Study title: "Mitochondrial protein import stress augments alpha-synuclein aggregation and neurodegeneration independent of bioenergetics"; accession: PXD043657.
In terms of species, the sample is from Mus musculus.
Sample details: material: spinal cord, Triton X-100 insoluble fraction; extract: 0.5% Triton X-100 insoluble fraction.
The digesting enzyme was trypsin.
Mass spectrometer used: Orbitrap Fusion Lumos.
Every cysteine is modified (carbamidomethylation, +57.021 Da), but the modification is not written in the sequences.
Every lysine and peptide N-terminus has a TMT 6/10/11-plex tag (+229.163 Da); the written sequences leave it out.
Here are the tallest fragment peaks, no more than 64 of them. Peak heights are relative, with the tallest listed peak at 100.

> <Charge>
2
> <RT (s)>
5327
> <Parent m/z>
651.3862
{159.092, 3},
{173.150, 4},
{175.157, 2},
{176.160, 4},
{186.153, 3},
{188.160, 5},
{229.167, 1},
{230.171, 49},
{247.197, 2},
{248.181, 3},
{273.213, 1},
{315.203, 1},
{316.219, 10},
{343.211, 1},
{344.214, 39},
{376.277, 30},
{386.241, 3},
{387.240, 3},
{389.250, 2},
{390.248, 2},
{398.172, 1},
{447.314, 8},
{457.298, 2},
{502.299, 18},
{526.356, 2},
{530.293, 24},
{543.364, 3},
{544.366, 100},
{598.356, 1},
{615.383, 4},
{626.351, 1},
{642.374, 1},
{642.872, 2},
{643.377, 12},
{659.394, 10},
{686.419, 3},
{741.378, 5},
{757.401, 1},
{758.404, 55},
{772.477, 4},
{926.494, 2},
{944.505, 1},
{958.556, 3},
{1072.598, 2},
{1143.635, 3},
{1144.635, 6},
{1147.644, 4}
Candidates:
1. NWLDPAK (very high)
Chemical formula: C55[13C]8H98N12[15N]2O15
Monoisotopic mass: 1300.7545 Da
Error: +2.6 ppm
Bond coverage: 6 of 6
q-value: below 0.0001
Measured neutral mass: 1300.758 Da
Fragment matches: 159.09 (imm(W)), 230.17 (intact tag), 316.22 (a1), 344.21 (b1), 376.28 (y1), 447.31 (y2), 502.30 (a2), 526.36 (y3-18), 530.29 (b2), 544.37 (y3), 615.38 (a3), 626.35 (b3-17), 642.37 (parent-18^2+), 642.87 (parent-17^2+), 643.38 (b3), 659.39 (y4), 741.38 (b4-17), 758.40 (b4), 772.48 (y5), 926.49 (b6), 958.56 (y6)